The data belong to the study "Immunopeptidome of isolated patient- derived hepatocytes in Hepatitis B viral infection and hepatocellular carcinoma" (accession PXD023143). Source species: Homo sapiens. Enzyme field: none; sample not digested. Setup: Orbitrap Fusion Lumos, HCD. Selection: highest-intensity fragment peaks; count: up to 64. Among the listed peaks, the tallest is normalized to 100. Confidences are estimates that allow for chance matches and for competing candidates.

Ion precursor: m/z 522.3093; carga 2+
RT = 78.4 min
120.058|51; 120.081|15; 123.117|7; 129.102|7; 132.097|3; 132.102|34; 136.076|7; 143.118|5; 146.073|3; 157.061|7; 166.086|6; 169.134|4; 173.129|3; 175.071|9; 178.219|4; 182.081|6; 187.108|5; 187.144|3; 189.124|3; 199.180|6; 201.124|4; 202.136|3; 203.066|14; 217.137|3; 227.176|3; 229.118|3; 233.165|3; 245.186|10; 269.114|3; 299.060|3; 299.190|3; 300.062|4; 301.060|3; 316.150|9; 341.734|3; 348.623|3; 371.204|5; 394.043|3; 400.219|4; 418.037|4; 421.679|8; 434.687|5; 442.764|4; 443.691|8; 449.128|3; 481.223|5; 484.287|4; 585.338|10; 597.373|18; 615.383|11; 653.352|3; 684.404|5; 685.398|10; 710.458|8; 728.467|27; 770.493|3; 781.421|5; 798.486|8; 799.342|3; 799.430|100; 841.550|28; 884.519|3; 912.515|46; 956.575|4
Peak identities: [(132.10, "y1"), (245.19, "y2"), (615.38, "y5"), (728.47, "y6"), (841.55, "y7"), (956.58, "y8"), (203.07, "b2"), (316.15, "b3"), (585.34, "b5"), (684.40, "b6"), (799.43, "b7"), (400.22, "b7^2"), (912.52, "b8"), (227.18, "y2-H2O"), (597.37, "y5-H2O"), (299.19, "y5-H2O^2"), (710.46, "y6-H2O"), (781.42, "b7-H2O"), (175.07, "a2"), (884.52, "a8"), (201.12, "internal-DL-CO"), (229.12, "internal-DL"), (371.20, "internal-RVD"), (484.29, "internal-LRVD")]
Peptide: SDLLRVDII
Probability correct: 0.99
Alternatives: none found
Mods: none